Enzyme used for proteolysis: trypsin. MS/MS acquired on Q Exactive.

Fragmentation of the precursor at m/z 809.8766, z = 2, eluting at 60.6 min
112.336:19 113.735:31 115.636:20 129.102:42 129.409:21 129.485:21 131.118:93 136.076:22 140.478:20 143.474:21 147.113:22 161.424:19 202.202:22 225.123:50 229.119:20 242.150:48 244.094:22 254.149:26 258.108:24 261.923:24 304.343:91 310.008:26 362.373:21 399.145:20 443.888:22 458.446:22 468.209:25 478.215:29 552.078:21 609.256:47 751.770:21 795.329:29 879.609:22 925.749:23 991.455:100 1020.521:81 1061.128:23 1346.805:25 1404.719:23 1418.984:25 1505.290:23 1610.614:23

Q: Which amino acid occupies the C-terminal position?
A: K = lysine.

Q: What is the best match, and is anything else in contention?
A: IQQEEPVWMSEDK - very high, 99%

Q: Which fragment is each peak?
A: 991.455 -> y8, 225.123 -> b2-NH3, 242.150 -> b2, 609.256 -> y5, 129.102 -> y1-H2O, 478.215 -> y4, 795.329 -> y6, 147.113 -> y1

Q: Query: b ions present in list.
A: b2.

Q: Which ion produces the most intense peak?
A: What appears at m/z 991.455 is y8, namely the last 8 residues (PVWMSEDK), charge 1+.